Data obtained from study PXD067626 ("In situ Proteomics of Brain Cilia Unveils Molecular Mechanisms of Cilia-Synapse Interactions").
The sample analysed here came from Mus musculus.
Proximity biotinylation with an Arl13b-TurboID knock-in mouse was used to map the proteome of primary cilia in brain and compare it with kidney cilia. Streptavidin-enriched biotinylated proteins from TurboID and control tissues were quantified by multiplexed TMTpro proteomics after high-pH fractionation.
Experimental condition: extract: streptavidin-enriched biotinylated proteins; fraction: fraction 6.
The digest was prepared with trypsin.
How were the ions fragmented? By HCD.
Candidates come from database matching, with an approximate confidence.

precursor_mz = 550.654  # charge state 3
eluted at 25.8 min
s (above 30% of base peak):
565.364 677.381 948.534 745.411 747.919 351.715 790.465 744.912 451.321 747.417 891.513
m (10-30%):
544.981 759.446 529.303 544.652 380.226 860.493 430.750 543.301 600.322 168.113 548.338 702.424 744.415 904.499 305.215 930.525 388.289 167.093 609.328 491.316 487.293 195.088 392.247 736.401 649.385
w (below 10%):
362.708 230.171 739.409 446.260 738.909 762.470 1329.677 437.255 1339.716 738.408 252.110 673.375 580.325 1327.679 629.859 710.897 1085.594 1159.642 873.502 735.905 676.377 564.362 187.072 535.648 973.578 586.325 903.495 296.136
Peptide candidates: {"[TMTpro]-SVGEITGHNK[TMTpro]": "firm"}
Modified residues: a TMTpro tag on the N-terminus and a TMTpro tag on K10
Molecular formula: C59[13C]14H122N16[15N]4O22
Share of listed intensity explained: 66%
Protein: WD repeat-containing protein 1 (Wdr1, O88342)
Protein positions: 138-147
Termini: one end was not made by the enzyme
Stretches of unproven order: none
Interpreted peaks:
y2: 565.36
b4: 677.38
b7: 948.53
y3++: 351.72
b5: 790.47
y1: 451.32
b6: 891.51
prec-NH3+++: 544.98
y4: 759.45
prec-H2O+++: 544.65
y4++: 380.23
y5: 860.49
y5++: 430.75
b8++: 543.30
b9++: 600.32
b3: 548.34
y3: 702.42
intact tag: 305.22
b7-H2O: 930.53
int(GH-CO): 167.09
b2: 491.32
y6++: 487.29
int(GH): 195.09
b1: 392.25
a4: 649.39
a5: 762.47
int(HN): 252.11
y8++: 580.33
y9++: 629.86
b8: 1085.59
y8: 1159.64
b6-H2O: 873.50
int(GE): 187.07
y6: 973.58
int(TGH): 296.14